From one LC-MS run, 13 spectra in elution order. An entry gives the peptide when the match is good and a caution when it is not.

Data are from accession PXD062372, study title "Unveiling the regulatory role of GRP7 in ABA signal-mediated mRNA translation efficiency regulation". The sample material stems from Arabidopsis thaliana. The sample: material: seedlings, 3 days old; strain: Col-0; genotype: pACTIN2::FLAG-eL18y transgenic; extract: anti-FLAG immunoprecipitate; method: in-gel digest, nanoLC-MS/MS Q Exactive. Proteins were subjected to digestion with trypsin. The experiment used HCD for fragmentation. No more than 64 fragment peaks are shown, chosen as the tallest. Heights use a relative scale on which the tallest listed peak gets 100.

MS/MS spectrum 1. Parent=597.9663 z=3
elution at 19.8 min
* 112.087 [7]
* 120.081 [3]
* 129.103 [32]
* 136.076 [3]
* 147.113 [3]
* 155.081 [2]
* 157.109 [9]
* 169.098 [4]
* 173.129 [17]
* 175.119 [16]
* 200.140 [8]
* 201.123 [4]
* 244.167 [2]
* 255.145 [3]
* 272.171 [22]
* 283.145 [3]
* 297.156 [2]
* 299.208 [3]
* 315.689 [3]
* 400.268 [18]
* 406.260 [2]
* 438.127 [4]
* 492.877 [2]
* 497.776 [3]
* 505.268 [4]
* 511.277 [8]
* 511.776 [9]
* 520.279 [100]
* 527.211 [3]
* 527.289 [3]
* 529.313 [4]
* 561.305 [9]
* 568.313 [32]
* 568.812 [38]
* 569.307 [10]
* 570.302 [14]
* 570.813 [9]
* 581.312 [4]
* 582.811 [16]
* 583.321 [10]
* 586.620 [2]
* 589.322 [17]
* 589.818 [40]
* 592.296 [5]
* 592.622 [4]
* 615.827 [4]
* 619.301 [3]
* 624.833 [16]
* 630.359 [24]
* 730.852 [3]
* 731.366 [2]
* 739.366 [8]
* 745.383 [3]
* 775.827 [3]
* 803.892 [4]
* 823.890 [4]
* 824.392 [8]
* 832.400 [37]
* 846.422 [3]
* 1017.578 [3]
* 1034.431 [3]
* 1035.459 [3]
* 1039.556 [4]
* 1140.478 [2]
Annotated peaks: 112.087 imm. R-17, 157.109 y1-18, 169.098 b2-17, 175.119 y1, 255.145 y2-17, 272.171 y2, 297.156 b3-18, 400.268 y3, 438.127 int GEND[+21.9819], 529.313 y4, 592.296 parent-17^3, 630.359 y5, 730.852 y13-17^2, 739.366 y13^2, 745.383 y6, 803.892 y14^2, 823.890 y15-17^2, 832.400 y15^2, 846.422 y7
Best match: KGENDLPGLTDTEKPR with a sodium ion in place of a proton (+21.982 Da) (unlocalised)
P(correct): 0.90
Lower-ranked matches: -

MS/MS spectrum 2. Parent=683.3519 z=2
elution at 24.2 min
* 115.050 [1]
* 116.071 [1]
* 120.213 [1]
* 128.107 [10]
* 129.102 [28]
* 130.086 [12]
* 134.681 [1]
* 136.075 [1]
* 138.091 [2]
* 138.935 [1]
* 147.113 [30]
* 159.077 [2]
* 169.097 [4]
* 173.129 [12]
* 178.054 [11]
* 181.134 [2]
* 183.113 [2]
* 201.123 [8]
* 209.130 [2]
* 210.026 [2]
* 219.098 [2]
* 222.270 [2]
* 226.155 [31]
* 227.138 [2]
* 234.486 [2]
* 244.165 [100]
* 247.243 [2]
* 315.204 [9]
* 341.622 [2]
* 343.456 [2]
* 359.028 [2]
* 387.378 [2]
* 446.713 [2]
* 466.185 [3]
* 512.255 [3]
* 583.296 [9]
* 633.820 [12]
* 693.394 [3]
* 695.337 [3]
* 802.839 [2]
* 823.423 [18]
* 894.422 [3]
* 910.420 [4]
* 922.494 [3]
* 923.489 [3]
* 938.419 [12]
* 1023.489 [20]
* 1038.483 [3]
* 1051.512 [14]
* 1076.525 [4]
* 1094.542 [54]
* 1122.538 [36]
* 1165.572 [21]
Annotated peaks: 115.050 int GG, 129.102 y1-18, 130.086 y1-17, 147.113 y1, 159.077 int TG, 169.097 int AP, 173.129 a2, 183.113 b2-18, 201.123 b2, 226.155 y2-18, 227.138 y2-17, 244.165 y2, 315.204 y3, 466.185 b5, 583.296 y13^2, 633.820 y14^2, 910.420 a11, 938.419 b11, 1051.512 b12, 1094.542 a13, 1122.538 b13, 1165.572 y13
Best match: VTGGEVGAASSLAPK, carrying a sodium ion in place of a proton (+21.982 Da) at an undetermined site
P(correct): 0.90
Lower-ranked matches: -

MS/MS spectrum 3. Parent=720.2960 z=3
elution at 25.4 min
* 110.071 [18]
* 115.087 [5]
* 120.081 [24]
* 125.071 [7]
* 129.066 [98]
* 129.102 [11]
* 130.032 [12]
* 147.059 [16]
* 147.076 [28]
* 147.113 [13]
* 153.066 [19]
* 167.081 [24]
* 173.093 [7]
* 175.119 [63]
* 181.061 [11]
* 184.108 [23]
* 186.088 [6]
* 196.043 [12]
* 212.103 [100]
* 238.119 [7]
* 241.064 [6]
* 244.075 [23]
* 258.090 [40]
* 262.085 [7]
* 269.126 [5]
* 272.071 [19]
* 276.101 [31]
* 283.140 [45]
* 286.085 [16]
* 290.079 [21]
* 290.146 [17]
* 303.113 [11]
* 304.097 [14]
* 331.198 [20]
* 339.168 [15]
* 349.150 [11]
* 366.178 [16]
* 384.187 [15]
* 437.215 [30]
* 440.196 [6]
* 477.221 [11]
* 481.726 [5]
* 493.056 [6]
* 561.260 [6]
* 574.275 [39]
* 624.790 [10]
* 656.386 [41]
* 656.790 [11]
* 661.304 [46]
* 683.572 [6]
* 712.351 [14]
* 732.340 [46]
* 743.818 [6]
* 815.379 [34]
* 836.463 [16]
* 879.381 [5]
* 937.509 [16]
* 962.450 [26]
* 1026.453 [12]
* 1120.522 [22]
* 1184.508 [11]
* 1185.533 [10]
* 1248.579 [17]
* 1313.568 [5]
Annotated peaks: 110.071 imm. H, 120.081 imm. F, 175.119 y1, 212.103 int GPG, 262.085 a2, 272.071 b2-18, 290.079 b2, 290.146 y2, 437.215 y3, 440.196 y7^2, 574.275 y4, 661.304 y5, 732.340 y6, 815.379 y7-64, 879.381 y7, 962.450 y8-64, 1026.453 y8, 1120.522 y10-64, 1184.508 y10
Best match: EC[+57.0215]PSVSC[+57.0215]GPGTFM[+15.9949]ASHFDR picked at isotope +1
P(correct): 0.99
Lower-ranked matches: -

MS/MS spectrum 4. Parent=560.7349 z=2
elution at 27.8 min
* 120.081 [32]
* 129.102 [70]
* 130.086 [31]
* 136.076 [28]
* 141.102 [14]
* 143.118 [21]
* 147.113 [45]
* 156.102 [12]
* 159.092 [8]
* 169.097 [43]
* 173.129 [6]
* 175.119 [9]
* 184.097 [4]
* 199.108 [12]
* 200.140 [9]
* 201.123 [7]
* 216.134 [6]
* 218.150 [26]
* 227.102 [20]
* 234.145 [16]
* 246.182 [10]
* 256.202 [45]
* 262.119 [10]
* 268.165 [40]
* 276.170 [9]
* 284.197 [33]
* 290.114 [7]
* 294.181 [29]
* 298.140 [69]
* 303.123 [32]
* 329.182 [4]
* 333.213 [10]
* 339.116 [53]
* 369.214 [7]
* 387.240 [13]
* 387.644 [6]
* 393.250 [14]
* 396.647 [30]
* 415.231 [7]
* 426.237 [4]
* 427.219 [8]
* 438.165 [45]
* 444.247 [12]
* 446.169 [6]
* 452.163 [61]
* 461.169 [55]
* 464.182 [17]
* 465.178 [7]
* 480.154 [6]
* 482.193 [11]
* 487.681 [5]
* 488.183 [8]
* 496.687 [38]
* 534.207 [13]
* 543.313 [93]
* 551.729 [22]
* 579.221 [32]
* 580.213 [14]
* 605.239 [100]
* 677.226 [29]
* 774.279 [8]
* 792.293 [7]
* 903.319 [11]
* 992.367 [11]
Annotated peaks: 120.081 imm. F, 129.102 y1-18, 130.086 y1-17, 136.076 imm. Y, 147.113 y1, 200.140 y2-18, 201.123 y2-17, 218.150 y2, 262.119 b3, 329.182 y3-18, 426.237 y4-18, 427.219 y4-17, 444.247 y4, 551.729 parent-18^2, 677.226 b6, 774.279 b7, 903.319 b8
Best match: GGFYVDPEAK with a calcium ion in place of two protons (+37.947 Da) (unlocalised)
P(correct): 0.85
Lower-ranked matches: -

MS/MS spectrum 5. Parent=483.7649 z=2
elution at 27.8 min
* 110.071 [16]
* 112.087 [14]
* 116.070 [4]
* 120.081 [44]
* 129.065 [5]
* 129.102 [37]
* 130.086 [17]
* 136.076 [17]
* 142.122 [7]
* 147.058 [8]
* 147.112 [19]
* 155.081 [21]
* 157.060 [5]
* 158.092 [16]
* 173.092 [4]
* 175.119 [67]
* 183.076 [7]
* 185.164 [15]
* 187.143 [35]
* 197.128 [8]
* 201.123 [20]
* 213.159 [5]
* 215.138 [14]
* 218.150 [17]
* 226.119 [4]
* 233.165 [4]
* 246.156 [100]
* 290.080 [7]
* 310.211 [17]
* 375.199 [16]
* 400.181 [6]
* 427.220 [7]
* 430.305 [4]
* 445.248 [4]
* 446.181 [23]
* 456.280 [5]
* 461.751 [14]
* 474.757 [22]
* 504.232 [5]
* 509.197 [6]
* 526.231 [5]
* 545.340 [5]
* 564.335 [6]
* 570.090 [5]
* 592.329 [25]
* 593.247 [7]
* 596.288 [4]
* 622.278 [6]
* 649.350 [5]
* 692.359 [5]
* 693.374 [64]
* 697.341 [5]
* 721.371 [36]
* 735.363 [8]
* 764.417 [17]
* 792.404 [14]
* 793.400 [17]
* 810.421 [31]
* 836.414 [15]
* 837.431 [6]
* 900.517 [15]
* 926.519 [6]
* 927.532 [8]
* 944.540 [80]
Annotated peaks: 112.087 imm. R-17, 158.092 y1-17, 175.119 y1, 187.143 a2, 197.128 b2-18, 215.138 b2, 246.156 y2, 310.211 b3-18, 375.199 y3, 427.220 y7^2, 474.757 parent-18^2, 509.197 y4-17, 526.231 y4, 564.335 a5, 592.329 b5, 622.278 y5-17, 693.374 a6, 721.371 b6, 735.363 y6-17, 764.417 a7, 792.404 b7, 836.414 y7-17
Best match: LTIIEEAR with a sodium ion in place of a proton (+21.982 Da) (unlocalised)
P(correct): 0.90
Lower-ranked matches: -

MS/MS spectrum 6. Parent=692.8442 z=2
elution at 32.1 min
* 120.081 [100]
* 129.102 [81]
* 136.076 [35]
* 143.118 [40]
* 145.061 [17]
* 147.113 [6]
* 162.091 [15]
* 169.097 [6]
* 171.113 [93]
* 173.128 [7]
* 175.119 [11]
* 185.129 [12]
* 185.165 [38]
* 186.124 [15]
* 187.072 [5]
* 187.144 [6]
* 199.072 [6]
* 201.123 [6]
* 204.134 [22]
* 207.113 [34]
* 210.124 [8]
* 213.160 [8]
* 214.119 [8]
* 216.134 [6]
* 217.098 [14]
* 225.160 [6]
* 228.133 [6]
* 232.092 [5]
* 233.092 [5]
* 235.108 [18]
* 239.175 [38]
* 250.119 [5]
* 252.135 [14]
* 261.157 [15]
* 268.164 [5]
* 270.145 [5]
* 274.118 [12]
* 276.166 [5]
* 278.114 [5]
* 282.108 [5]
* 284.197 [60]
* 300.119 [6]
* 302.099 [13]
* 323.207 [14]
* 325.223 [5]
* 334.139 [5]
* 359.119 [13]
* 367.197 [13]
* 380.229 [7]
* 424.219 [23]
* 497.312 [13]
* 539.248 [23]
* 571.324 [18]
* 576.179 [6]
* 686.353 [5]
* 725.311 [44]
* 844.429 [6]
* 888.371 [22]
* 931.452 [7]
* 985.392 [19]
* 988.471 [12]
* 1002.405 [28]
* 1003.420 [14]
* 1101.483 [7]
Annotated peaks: 129.102 y1-18, 136.076 imm. Y, 143.118 a2, 147.113 y1, 171.113 b2, 186.124 y2-18, 204.134 y2, 284.197 b3, 359.119 int GED[+57.0215], 367.197 y3, 497.312 b5, 539.248 y4, 725.311 y6, 888.371 y7, 985.392 y8-17, 1101.483 y9
Best match: VALVNYGED[+57.0215]YGK
P(correct): 0.35
Lower-ranked matches: -

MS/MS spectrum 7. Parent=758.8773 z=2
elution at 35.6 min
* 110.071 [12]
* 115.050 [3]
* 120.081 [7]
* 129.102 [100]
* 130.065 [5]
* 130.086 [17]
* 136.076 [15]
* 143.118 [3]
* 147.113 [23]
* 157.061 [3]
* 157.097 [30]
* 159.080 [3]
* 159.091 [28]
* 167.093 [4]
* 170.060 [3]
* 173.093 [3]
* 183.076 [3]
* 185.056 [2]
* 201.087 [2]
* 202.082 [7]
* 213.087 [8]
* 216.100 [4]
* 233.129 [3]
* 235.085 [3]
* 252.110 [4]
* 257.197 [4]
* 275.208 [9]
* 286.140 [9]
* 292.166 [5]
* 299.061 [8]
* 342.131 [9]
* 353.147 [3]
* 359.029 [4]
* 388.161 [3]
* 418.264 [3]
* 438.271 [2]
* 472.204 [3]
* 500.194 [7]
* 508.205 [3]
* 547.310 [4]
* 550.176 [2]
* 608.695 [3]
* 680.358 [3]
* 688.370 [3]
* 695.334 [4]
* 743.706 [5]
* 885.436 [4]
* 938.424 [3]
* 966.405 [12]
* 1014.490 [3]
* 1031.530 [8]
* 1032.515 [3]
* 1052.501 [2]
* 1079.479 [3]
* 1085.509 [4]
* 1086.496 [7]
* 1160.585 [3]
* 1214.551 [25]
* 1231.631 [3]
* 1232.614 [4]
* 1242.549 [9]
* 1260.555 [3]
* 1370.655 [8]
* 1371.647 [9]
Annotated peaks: 129.102 a2, 130.086 y1-17, 136.076 imm. Y, 147.113 y1, 157.097 b2, 173.093 int EA-28, 183.076 int EA-18, 201.087 int EA, 257.197 y2-18, 275.208 y2, 286.140 b3, 292.166 int YK, 438.271 y3, 508.205 b5, 966.405 b9, 1079.479 b10, 1160.585 y9, 1214.551 a11, 1231.631 y10, 1242.549 b11, 1370.655 b12, 1371.647 b12 iso1
Best match: GVEAESIEELYKK, carrying a sodium ion in place of a proton (+21.982 Da) at an undetermined site
P(correct): 0.90
Lower-ranked matches: -

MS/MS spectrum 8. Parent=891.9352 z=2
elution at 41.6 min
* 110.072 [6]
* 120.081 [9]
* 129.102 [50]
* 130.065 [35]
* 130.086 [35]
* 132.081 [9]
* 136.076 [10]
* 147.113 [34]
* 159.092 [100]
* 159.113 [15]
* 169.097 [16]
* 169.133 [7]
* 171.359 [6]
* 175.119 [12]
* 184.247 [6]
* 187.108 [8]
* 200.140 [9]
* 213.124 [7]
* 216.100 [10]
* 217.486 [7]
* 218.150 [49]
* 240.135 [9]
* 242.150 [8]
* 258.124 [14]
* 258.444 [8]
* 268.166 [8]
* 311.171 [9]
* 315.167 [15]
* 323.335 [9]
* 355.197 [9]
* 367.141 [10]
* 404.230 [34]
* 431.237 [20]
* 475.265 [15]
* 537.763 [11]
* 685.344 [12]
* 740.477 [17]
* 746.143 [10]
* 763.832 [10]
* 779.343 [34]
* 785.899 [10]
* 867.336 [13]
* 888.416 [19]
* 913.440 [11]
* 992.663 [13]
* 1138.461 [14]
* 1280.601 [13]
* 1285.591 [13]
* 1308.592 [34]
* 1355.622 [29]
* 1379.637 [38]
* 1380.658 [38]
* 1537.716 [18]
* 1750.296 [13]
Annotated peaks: 129.102 y1-18, 130.086 y1-17, 147.113 y1, 159.092 imm. W, 159.113 a2, 169.097 b2-18, 187.108 b2, 200.140 y2-18, 216.100 int QS, 218.150 y2, 240.135 b3-18, 242.150 int AGL, 258.124 int AW, 315.167 b4, 404.230 y3, 475.265 y4, 913.440 y8, 1355.622 y12, 1379.637 b14
Best match: VSAGLAENQSLSEAWAK and a sodium ion in place of a proton (+21.982 Da), position not fixed by the fragments
P(correct): 0.90
Lower-ranked matches: -

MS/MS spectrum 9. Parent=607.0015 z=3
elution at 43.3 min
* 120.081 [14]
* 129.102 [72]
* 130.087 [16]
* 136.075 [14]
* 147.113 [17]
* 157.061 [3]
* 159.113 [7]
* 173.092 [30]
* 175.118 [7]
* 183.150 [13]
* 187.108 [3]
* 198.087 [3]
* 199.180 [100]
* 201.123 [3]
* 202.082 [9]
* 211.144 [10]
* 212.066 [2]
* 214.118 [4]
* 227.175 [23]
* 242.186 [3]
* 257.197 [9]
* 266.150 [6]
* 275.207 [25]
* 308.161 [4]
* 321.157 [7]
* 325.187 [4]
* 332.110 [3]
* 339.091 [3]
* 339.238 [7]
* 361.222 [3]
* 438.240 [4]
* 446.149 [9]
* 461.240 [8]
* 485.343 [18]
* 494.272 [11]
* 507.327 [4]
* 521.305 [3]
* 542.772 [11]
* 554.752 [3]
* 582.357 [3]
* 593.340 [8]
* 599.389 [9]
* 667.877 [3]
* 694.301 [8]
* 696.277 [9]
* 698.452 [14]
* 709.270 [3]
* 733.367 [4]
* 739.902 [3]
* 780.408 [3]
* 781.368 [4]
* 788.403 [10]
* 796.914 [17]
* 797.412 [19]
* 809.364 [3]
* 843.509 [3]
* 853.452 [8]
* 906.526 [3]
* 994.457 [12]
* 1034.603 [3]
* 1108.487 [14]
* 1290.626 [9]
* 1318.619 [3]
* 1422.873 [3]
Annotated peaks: 129.102 y1-18, 130.087 y1-17, 147.113 y1, 159.113 int SV-28, 183.150 int PI-28, 187.108 int SV, 199.180 a2, 202.082 int NS, 211.144 int PI, 214.118 int VN, 227.175 b2, 242.186 int IK, 257.197 y2-18, 275.207 y2, 325.187 int NPI, 339.091 int NSD[+21.9819], 339.238 int PIK, 485.343 y4, 582.357 y5-17, 599.389 y5, 694.301 b6, 698.452 y6, 739.902 y13^2, 788.403 y14-17^2, 796.914 y14^2, 797.412 y14^2 iso1, 853.452 y15^2
Best match: IINSDEIQSVVNPIKK + a sodium ion in place of a proton (+21.982 Da) (site open)
P(correct): 0.90
Lower-ranked matches: -

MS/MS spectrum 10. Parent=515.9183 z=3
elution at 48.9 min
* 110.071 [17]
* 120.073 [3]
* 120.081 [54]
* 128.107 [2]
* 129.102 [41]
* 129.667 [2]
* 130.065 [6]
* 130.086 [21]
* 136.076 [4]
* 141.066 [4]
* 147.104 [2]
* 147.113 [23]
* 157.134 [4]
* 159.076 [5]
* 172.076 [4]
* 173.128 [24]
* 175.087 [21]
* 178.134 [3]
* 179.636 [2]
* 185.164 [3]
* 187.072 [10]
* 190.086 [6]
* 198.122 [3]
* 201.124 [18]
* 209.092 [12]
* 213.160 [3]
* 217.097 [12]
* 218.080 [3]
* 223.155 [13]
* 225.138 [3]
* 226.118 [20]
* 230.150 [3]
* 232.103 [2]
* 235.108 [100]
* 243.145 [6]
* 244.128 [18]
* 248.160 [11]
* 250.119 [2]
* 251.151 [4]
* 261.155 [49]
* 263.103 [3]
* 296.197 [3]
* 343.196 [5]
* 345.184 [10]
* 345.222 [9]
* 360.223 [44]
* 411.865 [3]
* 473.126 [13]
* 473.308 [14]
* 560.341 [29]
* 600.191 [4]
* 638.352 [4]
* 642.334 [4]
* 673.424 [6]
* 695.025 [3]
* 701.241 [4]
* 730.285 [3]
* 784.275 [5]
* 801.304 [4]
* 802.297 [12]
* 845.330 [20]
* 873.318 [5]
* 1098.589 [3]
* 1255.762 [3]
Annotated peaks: 120.081 imm. F, 129.102 y1-18, 130.086 y1-17, 147.113 y1, 173.128 int LS-28, 185.164 int IV-28, 201.124 int LS, 213.160 int IV, 235.108 a2, 243.145 y2-18, 244.128 y2-17, 261.155 y2, 263.103 b2, 343.196 y3-17, 360.223 y3, 473.308 y4, 560.341 y5, 600.191 b5, 673.424 y6, 701.241 b6, 784.275 b7-18, 845.330 a8, 873.318 b8
Best match: DFGEETTALSIVNK with a sodium ion in place of a proton (+21.982 Da); the site is not settled
P(correct): 0.90
Lower-ranked matches: -

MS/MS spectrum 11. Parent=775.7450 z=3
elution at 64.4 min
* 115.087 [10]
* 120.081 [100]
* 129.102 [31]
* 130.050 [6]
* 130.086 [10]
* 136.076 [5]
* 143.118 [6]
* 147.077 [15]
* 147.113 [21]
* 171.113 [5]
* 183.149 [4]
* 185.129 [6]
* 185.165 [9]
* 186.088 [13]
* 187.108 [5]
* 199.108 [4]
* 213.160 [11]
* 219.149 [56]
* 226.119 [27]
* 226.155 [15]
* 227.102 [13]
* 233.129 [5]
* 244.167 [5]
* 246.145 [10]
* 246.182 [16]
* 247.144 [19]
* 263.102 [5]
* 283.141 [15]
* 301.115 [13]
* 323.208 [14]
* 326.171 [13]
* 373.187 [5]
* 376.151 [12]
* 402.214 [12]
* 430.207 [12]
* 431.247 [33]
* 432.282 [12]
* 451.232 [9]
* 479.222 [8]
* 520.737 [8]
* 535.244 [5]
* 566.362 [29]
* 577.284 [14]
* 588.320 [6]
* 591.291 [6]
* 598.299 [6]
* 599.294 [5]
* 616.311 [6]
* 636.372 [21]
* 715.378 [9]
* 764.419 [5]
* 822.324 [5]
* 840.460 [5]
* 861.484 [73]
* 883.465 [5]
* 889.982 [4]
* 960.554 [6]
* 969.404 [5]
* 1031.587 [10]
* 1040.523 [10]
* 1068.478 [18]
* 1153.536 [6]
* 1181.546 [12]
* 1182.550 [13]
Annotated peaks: nothing assigned
Best match: unknown

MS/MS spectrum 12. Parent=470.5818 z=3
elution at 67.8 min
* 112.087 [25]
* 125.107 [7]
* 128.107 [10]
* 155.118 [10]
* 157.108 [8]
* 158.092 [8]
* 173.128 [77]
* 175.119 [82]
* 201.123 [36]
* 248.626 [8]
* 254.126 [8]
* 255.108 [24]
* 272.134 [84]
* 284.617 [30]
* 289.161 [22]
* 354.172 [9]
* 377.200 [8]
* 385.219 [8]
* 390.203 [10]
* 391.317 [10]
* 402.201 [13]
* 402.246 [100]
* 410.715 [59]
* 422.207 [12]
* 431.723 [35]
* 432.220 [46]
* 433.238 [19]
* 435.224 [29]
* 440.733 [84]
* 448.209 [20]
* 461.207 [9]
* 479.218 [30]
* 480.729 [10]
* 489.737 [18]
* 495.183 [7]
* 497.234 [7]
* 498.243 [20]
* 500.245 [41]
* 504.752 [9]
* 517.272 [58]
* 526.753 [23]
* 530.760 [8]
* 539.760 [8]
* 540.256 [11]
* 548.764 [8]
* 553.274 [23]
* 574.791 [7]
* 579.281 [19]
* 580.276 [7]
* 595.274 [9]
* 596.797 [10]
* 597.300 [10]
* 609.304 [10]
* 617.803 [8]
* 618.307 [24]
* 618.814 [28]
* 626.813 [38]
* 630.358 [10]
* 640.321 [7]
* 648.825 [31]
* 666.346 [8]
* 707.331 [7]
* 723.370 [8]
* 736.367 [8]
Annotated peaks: 112.087 imm. R-17, 157.108 y1-18, 158.092 y1-17, 173.128 a2, 175.119 y1, 201.123 b2, 272.134 y2-17, 289.161 y2, 385.219 y3-17, 402.246 y3, 479.218 int D[+37.9469]IVI, 489.737 y8-17^2, 498.243 y8^2, 500.245 y4-17, 517.272 y4, 539.760 y9-18^2, 540.256 y9-17^2, 548.764 y9^2, 596.797 y10-17^2, 597.300 y10-17^2 iso1, 630.358 y5, 640.321 y11-17^2, 648.825 y11^2
Best match: LSLTDIVIDINR + a calcium ion in place of two protons (+37.947 Da) (site open)
P(correct): 0.90
Lower-ranked matches: -

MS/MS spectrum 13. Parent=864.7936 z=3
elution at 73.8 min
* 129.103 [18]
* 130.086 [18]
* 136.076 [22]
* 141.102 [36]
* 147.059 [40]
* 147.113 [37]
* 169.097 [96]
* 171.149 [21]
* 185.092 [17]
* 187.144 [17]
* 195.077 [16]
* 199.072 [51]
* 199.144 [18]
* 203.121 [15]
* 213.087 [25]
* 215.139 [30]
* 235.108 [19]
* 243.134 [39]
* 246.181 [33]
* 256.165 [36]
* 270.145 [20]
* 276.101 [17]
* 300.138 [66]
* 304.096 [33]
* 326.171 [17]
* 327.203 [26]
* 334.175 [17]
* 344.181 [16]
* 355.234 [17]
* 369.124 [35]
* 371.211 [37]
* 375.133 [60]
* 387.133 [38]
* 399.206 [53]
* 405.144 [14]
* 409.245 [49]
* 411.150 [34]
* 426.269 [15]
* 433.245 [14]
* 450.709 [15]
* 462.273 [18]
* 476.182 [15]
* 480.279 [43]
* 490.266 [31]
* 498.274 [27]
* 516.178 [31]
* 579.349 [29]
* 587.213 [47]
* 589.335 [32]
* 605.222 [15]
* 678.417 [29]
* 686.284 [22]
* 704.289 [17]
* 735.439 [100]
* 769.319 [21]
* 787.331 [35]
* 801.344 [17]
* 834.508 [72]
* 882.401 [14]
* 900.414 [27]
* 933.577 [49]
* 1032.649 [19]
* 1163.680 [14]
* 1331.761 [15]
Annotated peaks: 129.103 y1-18, 130.086 y1-17, 136.076 imm. Y, 141.102 int PA-28, 147.113 y1, 169.097 int PA, 171.149 int VV-28, 187.144 int TI-28, 199.144 int VV, 213.087 b2-18, 215.139 int TI, 235.108 int AY, 243.134 int IE, 246.181 y2, 256.165 int VVG, 270.145 int TPA, 276.101 int TC[+71.0371], 300.138 int PAM, 304.096 int C[+71.0371]E, 326.171 int IET-18, 327.203 int GVVA, 334.175 int VAY, 344.181 int IET, 355.234 int VVVG, 375.133 int C[+71.0371]EA, 387.133 b3-18, 399.206 int PAMV, 405.144 b3, 409.245 y3, 433.245 int VVAY, 462.273 y4-18, 476.182 int TC[+71.0371]EA, 480.279 y4, 498.274 int PAMVV, 516.178 b4-18, 579.349 y5, 587.213 b5-18, 605.222 b5, 678.417 y6, 686.284 b6-18, 704.289 b6, 735.439 y7, 787.331 b7-18, 834.508 y8, 900.414 b8-18, 933.577 y9, 1032.649 y10, 1163.680 y11, 1331.761 y13
Best match: ETC[+71.0371]EAVTIIETPAMVVVGVVAYVK
P(correct): 0.75
Lower-ranked matches: -